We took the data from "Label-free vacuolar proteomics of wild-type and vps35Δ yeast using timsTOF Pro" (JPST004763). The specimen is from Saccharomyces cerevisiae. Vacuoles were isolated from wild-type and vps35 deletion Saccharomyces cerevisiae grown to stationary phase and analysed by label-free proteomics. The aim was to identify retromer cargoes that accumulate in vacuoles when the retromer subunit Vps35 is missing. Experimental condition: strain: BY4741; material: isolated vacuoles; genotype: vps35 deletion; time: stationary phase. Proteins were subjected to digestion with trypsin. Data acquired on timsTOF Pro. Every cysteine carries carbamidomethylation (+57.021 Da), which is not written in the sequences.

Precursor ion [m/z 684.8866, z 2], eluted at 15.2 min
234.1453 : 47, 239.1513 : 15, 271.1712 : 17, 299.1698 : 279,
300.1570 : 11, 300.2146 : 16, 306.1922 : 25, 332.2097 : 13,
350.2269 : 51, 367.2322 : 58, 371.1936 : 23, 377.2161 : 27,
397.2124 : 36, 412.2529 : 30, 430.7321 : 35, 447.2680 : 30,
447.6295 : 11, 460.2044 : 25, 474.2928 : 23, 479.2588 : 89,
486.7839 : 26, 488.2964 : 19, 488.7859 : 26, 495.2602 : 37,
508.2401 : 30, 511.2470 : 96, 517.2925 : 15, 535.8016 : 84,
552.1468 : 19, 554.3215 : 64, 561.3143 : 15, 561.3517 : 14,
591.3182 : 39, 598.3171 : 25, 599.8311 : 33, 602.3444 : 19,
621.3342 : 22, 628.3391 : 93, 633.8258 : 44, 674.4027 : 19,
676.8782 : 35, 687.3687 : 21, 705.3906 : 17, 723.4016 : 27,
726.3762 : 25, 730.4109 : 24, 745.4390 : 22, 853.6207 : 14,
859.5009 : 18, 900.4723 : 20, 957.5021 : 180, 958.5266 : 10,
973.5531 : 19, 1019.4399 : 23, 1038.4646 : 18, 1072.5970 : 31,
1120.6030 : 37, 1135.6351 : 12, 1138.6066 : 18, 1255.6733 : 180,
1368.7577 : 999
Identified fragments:
- 234.1453: y2
- 397.2124: y3
- 511.2470: y4
- 723.4016: y6
- 430.7321: y7^2+
- 957.5021: y8
- 479.2588: y8^2+
- 535.8016: y9^2+
- 599.8311: y10^2+
- 1255.6733: y11
- 628.3391: y11^2+
- 299.1698: b3
- 412.2529: b4
- 745.4390: b7
- 486.7839: b9^2+
- 1135.6351: b10
- 705.3906: y6-H2O
- 591.3182: y10-NH3^2+
- 271.1712: a3
- 1368.7577: precursor
- 447.2680: int(LPHV)
- 561.3143: int(PHVLN)
Best candidate: LGQLPHVLNYSK (prob. 0.99)
Elemental formula: C63H101N17O17 | Mass error: +1.8 ppm | Intensity explained: 71% | Bonds covered: 10 of 11 | Protein match: Serine/threonine-protein kinase VPS15 (VPS15, P22219) | Taxon: Saccharomyces cerevisiae | Observed mass: 1367.759 Da